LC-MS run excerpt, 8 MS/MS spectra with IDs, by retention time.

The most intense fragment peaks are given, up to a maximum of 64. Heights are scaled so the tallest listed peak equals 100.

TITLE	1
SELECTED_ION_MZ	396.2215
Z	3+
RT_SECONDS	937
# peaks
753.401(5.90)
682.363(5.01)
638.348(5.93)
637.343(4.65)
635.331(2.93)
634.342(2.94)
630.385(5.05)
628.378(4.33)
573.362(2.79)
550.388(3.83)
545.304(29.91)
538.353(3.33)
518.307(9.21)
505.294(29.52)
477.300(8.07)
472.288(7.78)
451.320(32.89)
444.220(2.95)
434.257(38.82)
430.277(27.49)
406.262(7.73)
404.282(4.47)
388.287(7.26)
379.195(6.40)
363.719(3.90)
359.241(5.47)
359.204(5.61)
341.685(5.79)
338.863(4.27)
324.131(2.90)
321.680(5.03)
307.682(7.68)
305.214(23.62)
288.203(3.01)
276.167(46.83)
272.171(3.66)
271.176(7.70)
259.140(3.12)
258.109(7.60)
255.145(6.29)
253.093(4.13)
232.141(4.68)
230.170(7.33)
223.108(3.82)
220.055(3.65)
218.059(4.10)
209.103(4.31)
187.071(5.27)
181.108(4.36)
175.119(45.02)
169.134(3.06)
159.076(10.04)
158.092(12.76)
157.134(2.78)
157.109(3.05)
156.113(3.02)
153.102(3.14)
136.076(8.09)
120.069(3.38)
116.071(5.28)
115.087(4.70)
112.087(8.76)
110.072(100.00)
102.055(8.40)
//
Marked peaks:
| m/z | ion |
|---|---|
| 175.12 | y1 |
| 288.20 | y2 |
| 359.24 | y3 |
| 430.28 | y4 |
| 545.30 | y5 |
| 682.36 | y6 |
| 341.69 | y6 2+ |
| 753.40 | y7 |
| 434.26 | b1 |
| 505.29 | b2 |
| 321.68 | b3 2+ |
| 379.20 | b4 2+ |
| 157.11 | y1-H2O |
| 158.09 | y1-NH3 |
| 271.18 | y2-NH3 |
| 406.26 | a1 |
| 477.30 | a2 |
| 159.08 | int DA-CO |
| 181.11 | int AH-CO |
| 187.07 | int DA |
| 209.10 | int AH |
| 253.09 | int HD |
| 258.11 | int DAA |
| 324.13 | int AHD |
| 102.06 | imm(E) |
| 110.07 | imm(H) |
| 112.09 | imm(R-NH3) |
| 305.21 | whole tag |
Peptide call: (tmtpro)-EAHDAAIR
Estimated probability: 99%

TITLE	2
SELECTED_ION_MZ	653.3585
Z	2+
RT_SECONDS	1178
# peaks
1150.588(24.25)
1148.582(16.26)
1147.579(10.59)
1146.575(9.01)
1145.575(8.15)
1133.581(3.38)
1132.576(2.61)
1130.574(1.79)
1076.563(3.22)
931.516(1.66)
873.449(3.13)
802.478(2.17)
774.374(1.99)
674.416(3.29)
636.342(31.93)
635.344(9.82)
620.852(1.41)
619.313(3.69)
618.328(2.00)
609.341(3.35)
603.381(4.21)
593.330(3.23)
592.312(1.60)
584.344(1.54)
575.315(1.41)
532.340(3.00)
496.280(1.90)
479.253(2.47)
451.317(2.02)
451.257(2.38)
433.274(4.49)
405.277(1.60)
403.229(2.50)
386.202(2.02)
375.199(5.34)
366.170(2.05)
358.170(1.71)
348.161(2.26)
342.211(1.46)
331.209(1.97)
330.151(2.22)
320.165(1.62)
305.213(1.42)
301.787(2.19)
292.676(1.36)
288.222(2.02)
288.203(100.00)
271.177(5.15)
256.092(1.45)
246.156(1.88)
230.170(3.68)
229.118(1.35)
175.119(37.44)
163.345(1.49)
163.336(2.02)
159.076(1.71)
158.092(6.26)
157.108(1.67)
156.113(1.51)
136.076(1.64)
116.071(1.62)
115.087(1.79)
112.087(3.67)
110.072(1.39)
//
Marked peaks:
| m/z | ion |
|---|---|
| 175.12 | y1 |
| 375.20 | y3 |
| 774.37 | y7 |
| 873.45 | y8 |
| 433.27 | b1 |
| 532.34 | b2 |
| 603.38 | b3 |
| 674.42 | b4 |
| 802.48 | b5 |
| 931.52 | b6 |
| 157.11 | y1-H2O |
| 158.09 | y1-NH3 |
| 358.17 | y3-NH3 |
| 405.28 | a1 |
| 112.09 | imm(R-NH3) |
| 305.21 | whole tag |
Peptide call: (tmtpro)-QVAAQEAER
Estimated probability: 99%

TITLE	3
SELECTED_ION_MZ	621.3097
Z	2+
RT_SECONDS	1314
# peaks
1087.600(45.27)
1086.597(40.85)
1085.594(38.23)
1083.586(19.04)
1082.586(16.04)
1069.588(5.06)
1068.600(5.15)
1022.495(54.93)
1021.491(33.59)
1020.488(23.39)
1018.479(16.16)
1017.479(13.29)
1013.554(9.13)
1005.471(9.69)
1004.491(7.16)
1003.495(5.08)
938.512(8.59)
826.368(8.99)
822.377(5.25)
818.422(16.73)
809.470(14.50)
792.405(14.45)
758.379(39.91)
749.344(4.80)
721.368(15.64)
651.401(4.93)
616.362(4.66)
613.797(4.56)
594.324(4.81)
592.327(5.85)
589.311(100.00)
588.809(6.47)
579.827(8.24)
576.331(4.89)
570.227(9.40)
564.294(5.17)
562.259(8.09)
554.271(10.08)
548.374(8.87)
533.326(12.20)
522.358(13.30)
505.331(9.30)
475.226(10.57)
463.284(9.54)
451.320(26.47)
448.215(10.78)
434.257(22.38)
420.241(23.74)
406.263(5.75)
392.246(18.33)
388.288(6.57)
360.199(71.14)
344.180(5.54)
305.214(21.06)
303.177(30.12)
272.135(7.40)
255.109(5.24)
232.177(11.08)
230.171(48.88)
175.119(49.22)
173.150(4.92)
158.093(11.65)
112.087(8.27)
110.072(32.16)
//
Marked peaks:
| m/z | ion |
|---|---|
| 175.12 | y1 |
| 360.20 | y3 |
| 475.23 | y4 |
| 562.26 | y5 |
| 822.38 | y7 |
| 420.24 | b1 |
| 533.33 | b2 |
| 158.09 | y1-NH3 |
| 272.14 | y2-NH3 |
| 758.38 | y7-CH4SO |
| 616.36 | b3-CH4SO |
| 818.42 | b5-CH4SO |
| 1003.50 | b7-CH4SO |
| 392.25 | a1 |
| 505.33 | a2 |
| 589.31 | parent-CH4SO 2+ |
| 112.09 | imm(R-NH3) |
| 305.21 | whole tag |
Peptide call: (tmtpro)-DLM(ox)SDANR
Estimated probability: 99%

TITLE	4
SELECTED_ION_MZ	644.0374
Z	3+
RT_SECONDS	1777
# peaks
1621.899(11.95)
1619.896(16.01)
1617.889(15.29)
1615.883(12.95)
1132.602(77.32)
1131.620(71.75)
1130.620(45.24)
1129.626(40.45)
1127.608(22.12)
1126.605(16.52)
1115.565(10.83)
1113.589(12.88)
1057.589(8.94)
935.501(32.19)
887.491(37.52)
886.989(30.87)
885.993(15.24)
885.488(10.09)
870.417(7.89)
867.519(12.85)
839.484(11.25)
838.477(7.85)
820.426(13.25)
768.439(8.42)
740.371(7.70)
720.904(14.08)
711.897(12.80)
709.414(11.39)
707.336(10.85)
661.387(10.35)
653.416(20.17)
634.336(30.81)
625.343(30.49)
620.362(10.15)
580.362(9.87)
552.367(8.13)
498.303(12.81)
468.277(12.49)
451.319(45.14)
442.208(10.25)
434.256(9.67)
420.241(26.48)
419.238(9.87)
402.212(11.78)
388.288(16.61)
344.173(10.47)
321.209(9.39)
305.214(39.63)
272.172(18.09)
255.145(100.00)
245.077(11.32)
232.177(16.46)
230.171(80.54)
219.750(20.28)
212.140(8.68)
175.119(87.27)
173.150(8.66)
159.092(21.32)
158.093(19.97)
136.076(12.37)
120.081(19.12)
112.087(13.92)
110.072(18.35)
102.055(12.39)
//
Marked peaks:
| m/z | ion |
|---|---|
| 451.32 | y1 |
| 580.36 | y2 |
| 935.50 | y5 |
| 434.26 | b1 |
| 498.30 | b3 2+ |
| 102.06 | imm(E) |
| 305.21 | whole tag |
Peptide call: (tmtpro)-EK(tmtpro)EPEEEK(tmtpro)
Estimated probability: 90%

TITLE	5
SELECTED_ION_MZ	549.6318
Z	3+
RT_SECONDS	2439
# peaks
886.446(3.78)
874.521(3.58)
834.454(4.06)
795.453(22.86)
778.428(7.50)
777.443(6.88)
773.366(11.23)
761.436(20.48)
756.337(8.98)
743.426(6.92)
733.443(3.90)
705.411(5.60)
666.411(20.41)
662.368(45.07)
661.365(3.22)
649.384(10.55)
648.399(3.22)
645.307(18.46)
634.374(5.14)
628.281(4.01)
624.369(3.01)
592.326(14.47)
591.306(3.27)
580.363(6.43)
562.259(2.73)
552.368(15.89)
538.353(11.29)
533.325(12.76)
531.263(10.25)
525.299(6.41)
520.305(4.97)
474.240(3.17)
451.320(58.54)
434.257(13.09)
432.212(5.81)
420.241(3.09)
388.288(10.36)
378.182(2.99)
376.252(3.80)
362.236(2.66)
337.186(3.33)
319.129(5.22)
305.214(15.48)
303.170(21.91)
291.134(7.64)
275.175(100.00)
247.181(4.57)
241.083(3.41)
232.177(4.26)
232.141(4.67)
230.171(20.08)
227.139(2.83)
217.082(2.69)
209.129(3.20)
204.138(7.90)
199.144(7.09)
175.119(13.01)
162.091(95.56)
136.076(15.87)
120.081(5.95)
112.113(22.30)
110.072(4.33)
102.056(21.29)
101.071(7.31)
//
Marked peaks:
| m/z | ion |
|---|---|
| 175.12 | y1 |
| 474.24 | y4 |
| 531.26 | y5 |
| 645.31 | y6 |
| 773.37 | y7 |
| 886.45 | y8 |
| 434.26 | b1 |
| 533.33 | b2 |
| 662.37 | b3 |
| 761.44 | b4 |
| 874.52 | b5 |
| 628.28 | y6-NH3 |
| 756.34 | y7-NH3 |
| 743.43 | b4-H2O |
| 634.37 | a3 |
| 733.44 | a4 |
| 101.07 | imm(Q) |
| 102.06 | imm(E) |
| 305.21 | whole tag |
Peptide call: (tmtpro)-EVEVLQNGGNQR
Estimated probability: 99%

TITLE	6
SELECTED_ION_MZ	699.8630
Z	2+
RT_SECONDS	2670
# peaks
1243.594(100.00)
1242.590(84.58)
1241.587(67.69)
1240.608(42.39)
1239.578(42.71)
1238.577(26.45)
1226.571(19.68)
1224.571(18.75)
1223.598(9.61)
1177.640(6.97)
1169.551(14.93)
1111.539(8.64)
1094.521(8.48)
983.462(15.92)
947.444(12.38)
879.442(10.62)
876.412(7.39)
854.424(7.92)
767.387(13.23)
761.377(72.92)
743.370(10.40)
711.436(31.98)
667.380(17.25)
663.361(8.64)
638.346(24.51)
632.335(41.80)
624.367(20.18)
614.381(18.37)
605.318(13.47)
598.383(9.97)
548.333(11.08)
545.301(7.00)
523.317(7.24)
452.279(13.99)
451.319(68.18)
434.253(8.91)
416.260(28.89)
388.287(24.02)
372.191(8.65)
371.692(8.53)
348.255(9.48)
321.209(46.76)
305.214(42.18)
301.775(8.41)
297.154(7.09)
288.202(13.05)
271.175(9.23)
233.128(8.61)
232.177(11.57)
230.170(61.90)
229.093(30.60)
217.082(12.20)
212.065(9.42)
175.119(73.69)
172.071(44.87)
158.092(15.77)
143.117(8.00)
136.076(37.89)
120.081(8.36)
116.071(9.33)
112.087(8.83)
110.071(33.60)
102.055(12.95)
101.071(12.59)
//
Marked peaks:
| m/z | ion |
|---|---|
| 175.12 | y1 |
| 288.20 | y2 |
| 416.26 | y3 |
| 545.30 | y4 |
| 632.34 | y5 |
| 761.38 | y6 |
| 876.41 | y7 |
| 947.44 | y8 |
| 452.28 | b1 |
| 523.32 | b2 |
| 638.35 | b3 |
| 767.39 | b4 |
| 854.42 | b5 |
| 983.46 | b6 |
| 158.09 | y1-NH3 |
| 271.18 | y2-NH3 |
| 743.37 | y6-H2O |
| 372.19 | y6-H2O 2+ |
| 101.07 | imm(Q) |
| 102.06 | imm(E) |
| 112.09 | imm(R-NH3) |
| 120.08 | imm(F) |
| 305.21 | whole tag |
Peptide call: (tmtpro)-FADESEQIR
Estimated probability: 99%

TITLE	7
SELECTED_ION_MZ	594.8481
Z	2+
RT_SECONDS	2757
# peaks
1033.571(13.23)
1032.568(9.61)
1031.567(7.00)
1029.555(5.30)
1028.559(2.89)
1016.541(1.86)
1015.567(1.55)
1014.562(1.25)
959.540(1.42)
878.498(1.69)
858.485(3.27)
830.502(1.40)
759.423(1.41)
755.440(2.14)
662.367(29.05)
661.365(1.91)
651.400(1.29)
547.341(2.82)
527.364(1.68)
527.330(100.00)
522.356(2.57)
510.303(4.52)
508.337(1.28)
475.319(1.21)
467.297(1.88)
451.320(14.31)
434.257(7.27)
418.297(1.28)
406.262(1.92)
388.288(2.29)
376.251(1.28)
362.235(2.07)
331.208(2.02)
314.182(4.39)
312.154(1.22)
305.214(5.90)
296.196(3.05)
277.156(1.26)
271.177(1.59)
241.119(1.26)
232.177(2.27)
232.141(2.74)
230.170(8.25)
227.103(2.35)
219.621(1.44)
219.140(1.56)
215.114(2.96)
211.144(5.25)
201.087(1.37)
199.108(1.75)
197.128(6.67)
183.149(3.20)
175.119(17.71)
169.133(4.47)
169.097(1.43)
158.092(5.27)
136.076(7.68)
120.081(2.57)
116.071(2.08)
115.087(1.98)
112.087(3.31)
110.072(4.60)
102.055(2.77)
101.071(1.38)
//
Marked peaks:
| m/z | ion |
|---|---|
| 175.12 | y1 |
| 232.14 | y2 |
| 331.21 | y3 |
| 527.33 | y5 |
| 755.44 | y7 |
| 434.26 | b1 |
| 547.34 | b2 |
| 662.37 | b3 |
| 759.42 | b4 |
| 858.49 | b5 |
| 158.09 | y1-NH3 |
| 215.11 | y2-NH3 |
| 314.18 | y3-NH3 |
| 510.30 | y5-NH3 |
| 406.26 | a1 |
| 169.13 | int PV-CO |
| 197.13 | int PV |
| 296.20 | int PVV |
| 312.15 | int DPV |
| 102.06 | imm(E) |
| 112.09 | imm(R-NH3) |
| 305.21 | whole tag |
Peptide call: (tmtpro)-ELDPVVGR
Estimated probability: 99%

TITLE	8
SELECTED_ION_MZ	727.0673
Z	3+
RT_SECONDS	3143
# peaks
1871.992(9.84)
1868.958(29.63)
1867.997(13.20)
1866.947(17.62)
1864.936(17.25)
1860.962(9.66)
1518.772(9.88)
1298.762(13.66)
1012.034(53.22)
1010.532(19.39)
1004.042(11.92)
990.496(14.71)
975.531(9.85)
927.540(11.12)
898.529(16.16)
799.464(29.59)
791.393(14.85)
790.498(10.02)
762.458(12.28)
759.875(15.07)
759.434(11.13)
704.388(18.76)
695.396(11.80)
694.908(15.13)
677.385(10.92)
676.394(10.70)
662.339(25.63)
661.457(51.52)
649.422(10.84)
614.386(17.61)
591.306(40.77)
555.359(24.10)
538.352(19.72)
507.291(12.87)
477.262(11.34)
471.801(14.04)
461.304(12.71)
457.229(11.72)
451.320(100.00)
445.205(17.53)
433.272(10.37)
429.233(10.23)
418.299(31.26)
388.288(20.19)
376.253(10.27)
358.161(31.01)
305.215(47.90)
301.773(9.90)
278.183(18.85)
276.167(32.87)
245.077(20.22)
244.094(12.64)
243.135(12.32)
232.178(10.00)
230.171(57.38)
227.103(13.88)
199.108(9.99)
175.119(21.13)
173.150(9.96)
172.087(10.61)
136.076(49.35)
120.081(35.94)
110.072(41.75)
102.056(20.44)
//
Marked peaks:
| m/z | ion |
|---|---|
| 451.32 | y1 |
| 661.46 | y3 |
| 790.50 | y4 |
| 694.91 | y9 2+ |
| 759.43 | y10 2+ |
| 662.34 | b4 |
| 791.39 | b5 |
| 759.88 | b11 2+ |
| 102.06 | imm(E) |
| 305.22 | whole tag |
Peptide call: (tmtpro)-GNADEAREELEPLK(tmtpro)
Estimated probability: 85%
Alternative assignments: something else, 15%

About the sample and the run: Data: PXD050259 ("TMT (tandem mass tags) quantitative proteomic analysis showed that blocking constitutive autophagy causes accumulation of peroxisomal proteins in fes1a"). Derived from Arabidopsis thaliana. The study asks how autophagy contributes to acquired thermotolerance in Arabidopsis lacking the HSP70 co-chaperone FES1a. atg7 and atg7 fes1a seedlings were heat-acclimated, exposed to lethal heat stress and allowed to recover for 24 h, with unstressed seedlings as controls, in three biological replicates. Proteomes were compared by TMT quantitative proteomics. Conditions of this sample: material: seedlings; medium: MS solid medium. Peptides were produced with trypsin as the protease. The fragmentation method was HCD, and the measurements were made on Q Exactive HF.